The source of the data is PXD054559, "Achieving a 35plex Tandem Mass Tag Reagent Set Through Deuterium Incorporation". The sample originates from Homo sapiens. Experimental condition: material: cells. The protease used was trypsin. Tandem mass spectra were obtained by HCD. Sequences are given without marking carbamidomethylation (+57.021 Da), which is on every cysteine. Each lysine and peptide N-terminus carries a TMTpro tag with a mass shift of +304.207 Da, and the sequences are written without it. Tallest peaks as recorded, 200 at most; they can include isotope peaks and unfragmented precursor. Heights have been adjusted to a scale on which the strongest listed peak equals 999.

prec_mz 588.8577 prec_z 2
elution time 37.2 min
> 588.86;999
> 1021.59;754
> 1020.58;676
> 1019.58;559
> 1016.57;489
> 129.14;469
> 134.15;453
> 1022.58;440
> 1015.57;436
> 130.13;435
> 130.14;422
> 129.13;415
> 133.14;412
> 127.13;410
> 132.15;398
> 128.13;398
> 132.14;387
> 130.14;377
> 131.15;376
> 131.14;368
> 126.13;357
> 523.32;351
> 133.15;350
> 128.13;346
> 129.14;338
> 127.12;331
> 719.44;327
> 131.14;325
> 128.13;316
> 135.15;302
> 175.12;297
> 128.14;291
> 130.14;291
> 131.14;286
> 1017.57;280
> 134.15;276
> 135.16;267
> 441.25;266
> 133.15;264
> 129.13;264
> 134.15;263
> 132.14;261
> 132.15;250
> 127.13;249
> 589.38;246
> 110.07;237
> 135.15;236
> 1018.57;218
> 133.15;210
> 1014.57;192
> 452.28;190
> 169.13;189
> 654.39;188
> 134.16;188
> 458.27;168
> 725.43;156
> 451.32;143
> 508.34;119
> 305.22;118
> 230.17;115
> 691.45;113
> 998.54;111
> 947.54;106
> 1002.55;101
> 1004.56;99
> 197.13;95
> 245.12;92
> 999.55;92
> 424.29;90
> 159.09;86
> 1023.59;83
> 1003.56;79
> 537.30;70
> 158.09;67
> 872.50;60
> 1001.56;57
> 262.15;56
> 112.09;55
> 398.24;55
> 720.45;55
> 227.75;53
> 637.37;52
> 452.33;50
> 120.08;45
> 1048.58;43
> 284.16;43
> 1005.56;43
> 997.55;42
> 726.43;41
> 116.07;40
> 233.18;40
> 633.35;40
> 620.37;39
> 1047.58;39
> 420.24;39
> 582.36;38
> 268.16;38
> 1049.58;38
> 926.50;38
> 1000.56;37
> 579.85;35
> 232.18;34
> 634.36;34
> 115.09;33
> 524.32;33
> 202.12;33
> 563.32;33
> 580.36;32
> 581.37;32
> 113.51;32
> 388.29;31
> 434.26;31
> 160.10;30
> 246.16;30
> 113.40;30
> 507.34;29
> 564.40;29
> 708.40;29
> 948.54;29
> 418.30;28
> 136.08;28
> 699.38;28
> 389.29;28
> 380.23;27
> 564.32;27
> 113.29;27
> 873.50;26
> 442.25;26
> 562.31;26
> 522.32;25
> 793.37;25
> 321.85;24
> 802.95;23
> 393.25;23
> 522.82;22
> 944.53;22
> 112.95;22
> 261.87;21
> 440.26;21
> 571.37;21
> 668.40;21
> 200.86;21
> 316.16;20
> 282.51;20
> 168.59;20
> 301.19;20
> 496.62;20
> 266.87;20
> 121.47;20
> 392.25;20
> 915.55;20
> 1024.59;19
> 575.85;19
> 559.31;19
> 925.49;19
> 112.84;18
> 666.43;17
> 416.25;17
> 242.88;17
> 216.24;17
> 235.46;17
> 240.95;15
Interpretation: FAPVPVSR [98%]
Modified residues: only the fixed ones
Formula: C49[13C]7H90N12[15N]2O13
Intensity explained: 66%
Protein: Protein TALPID3 (KIAA0586, Q9BVV6)
Location: 331-338
Peak labels: 588.86 (prec^2), 129.14 (tag reporter), 134.15 (tag reporter), 130.13 (tag reporter), 130.14 (tag reporter), 129.13 (tag reporter), 133.14 (tag reporter), 127.13 (tag reporter), 132.15 (tag reporter), 128.13 (tag reporter), 132.14 (tag reporter), 130.14 (tag reporter), 131.15 (tag reporter), 131.14 (tag reporter), 126.13 (tag reporter), 523.32 (b2), 133.15 (tag reporter), 128.13 (tag reporter), 129.14 (tag reporter), 127.12 (tag reporter), 719.44 (b4), 131.14 (tag reporter), 128.13 (tag reporter), 135.15 (tag reporter), 175.12 (y1), 128.14 (tag reporter), 130.14 (tag reporter), 131.14 (tag reporter), 134.15 (tag reporter), 135.16 (tag reporter), 441.25 (y4-NH3), 133.15 (tag reporter), 129.13 (tag reporter), 134.15 (tag reporter), 132.14 (tag reporter), 132.15 (tag reporter), 127.13 (tag reporter), 135.15 (tag reporter), 133.15 (tag reporter), 452.28 (b1), 654.39 (y6), 134.16 (tag reporter), 458.27 (y4), 725.43 (y7), 305.22 (whole tag), 691.45 (a4), 245.12 (y2-NH3), 424.29 (a1), 158.09 (y1-NH3), 262.15 (y2), 112.09 (Imm-R-NH3), 720.45 (b4 13C), 637.37 (y6-NH3), 120.08 (Imm-F), 284.16 (PVS internal), 726.43 (y7 13C), 620.37 (b3), 268.16 (APV internal), 579.85 (prec-H2O^2), 524.32 (b2 13C), 708.40 (y7-NH3), 442.25 (y4-NH3 13C), 393.25 (PVPV internal), 440.26 (y4-H2O), 915.55 (b6)